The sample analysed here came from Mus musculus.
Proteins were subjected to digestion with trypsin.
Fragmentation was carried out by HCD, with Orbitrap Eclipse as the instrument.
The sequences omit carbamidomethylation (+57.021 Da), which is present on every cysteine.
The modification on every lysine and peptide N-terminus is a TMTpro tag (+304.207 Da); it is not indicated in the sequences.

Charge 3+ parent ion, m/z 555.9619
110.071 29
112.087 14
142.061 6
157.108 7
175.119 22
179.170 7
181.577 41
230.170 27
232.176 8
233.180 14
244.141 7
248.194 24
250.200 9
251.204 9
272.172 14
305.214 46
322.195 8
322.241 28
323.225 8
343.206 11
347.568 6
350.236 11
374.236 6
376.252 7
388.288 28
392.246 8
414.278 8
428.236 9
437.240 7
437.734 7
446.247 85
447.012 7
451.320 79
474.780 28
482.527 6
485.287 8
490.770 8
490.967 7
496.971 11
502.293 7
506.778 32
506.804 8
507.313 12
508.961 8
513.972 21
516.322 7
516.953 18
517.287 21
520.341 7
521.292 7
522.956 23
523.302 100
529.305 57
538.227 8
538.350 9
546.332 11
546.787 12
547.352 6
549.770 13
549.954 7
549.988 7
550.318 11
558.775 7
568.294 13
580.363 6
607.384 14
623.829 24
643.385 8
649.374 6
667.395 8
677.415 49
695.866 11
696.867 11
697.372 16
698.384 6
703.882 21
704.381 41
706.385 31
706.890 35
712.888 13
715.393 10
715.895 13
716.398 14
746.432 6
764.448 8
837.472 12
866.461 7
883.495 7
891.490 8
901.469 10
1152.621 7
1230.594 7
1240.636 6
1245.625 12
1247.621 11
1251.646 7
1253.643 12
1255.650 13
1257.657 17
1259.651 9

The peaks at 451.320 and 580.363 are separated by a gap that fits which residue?
Here the gap is 129.043, a match for glutamate (E) with its residue mass of 129.043.

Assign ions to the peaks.
110.071 immonium H; 112.087 immonium R-NH3; 305.214 whole tag; 343.206 b3^2; 392.246 b1; 446.247 b5-H3PO4^2; 451.320 y1; 523.302 parent-H3PO4^3; 529.305 b2; 549.954 parent-H2O^3; 580.363 y2; 667.395 b3-H2O; 677.415 y3; 746.432 y4-H3PO4; 883.495 y5-H3PO4; 891.490 b5-H3PO4

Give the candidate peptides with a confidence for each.
SHRHS[Phospho]PEK
ID confidence: 99%